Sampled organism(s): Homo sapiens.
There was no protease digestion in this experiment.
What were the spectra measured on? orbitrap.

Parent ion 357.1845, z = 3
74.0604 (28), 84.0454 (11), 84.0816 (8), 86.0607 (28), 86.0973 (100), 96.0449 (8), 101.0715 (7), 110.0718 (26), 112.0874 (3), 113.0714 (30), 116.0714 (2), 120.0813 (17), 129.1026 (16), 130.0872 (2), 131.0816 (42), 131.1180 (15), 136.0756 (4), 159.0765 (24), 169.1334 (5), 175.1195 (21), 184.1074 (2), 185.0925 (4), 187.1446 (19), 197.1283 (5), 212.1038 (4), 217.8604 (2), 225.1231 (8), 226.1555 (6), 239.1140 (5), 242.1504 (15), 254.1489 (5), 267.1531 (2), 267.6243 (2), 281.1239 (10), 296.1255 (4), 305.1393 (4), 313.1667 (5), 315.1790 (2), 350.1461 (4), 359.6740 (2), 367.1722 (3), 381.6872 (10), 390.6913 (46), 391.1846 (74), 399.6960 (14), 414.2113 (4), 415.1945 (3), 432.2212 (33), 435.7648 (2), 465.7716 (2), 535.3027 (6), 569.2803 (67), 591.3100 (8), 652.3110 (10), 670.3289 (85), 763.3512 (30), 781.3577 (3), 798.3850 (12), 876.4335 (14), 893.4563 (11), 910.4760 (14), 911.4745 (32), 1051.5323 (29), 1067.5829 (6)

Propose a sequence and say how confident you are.
GTIQTHQER (almost certain)

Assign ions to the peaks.
T immonium (74.0604), E-H2O immonium (84.0454), L/I immonium (86.0973), Q immonium (101.0715), H immonium (110.0718), R-NH3 immonium (112.0874), a(2) (131.0816), b(2) (159.0765), y(1) (175.1195), internal-TH (239.1140), internal-IQ (242.1504), b(3)-H2O (254.1489), internal-QTH (367.1722), y(6)-H2O^2 (390.6913), y(6)-NH3^2 (391.1846), y(6)^2 (399.6960), y(3)-H2O (414.2113), y(3)-NH3 (415.1945), y(3) (432.2212), y(4) (569.2803), y(5)-H2O (652.3110), y(5) (670.3289), y(6)-NH3 (781.3577), y(6) (798.3850), y(7)-H2O (893.4563), y(7) (911.4745)

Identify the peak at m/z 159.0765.
That's b(2) at m/z 159.0765, in other words the first 2 residues (GT), charge 1+.

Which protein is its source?
Ninein (NIN, Q8N4C6), residues 1414 to 1422.